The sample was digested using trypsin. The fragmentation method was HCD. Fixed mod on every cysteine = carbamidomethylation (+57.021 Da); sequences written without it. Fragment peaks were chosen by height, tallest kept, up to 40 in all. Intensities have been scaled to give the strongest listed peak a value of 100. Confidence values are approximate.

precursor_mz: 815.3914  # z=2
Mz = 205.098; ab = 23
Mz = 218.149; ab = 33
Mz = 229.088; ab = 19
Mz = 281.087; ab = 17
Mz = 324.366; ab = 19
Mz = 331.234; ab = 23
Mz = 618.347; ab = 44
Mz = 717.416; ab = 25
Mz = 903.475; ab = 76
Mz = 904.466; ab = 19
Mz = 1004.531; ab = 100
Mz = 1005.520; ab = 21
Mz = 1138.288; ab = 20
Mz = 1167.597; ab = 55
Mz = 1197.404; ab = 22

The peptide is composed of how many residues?
It has 16 residues.

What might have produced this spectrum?
FGNGSYTGEVSAEIAK (99%)

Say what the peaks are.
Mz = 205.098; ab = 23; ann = b2
Mz = 218.149; ab = 33; ann = y2
Mz = 229.088; ab = 19; ann = unknown
Mz = 281.087; ab = 17; ann = unknown
Mz = 324.366; ab = 19; ann = unknown
Mz = 331.234; ab = 23; ann = y3
Mz = 618.347; ab = 44; ann = y6
Mz = 717.416; ab = 25; ann = y7
Mz = 903.475; ab = 76; ann = y9
Mz = 904.466; ab = 19; ann = unknown
Mz = 1004.531; ab = 100; ann = y10
Mz = 1005.520; ab = 21; ann = unknown
Mz = 1138.288; ab = 20; ann = unknown
Mz = 1167.597; ab = 55; ann = y11
Mz = 1197.404; ab = 22; ann = unknown

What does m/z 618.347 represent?
The m/z 618.347 peak is y6, meaning the last 6 residues (SAEIAK), charge 1+.

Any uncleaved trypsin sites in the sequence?
Zero missed sites.

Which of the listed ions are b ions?
b2.